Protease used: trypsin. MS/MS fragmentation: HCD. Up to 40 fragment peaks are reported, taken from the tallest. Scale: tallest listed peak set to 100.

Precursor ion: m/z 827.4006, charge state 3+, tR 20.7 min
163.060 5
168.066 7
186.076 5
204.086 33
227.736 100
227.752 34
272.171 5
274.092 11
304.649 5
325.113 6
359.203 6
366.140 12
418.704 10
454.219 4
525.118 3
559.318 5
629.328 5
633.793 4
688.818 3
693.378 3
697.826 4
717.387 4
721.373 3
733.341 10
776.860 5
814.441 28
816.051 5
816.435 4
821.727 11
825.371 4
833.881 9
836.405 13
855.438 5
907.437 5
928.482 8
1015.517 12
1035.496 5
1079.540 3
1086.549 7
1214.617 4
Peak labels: [(272.171, "y2"), (359.203, "y3"), (559.318, "y5"), (717.387, "y7"), (814.441, "y8"), (928.482, "y9"), (1015.517, "y10"), (1086.549, "y11"), (1214.617, "y12"), (304.649, "b5++"), (721.373, "b6"), (836.405, "b7"), (418.704, "b7++"), (907.437, "b8"), (454.219, "b8++"), (1035.496, "b9"), (633.793, "b12++"), (697.826, "b13++"), (733.341, "b14++"), (776.860, "b15++"), (833.881, "b16++"), (688.818, "b13-H2O++"), (825.371, "b16-NH3++"), (693.378, "a6"), (821.727, "precursor-NH3+++")]
Call: REHANIDAQSGSQASNPSATVSPR
Probability correct: 99%
Lower-ranked matches: n/a
Mods: none
Chemical formula: C99H162N36O39
Calculated monoisotopic mass: 2479.1800 Da
Error: -0.0 ppm
Cleavages seen: 14 of 23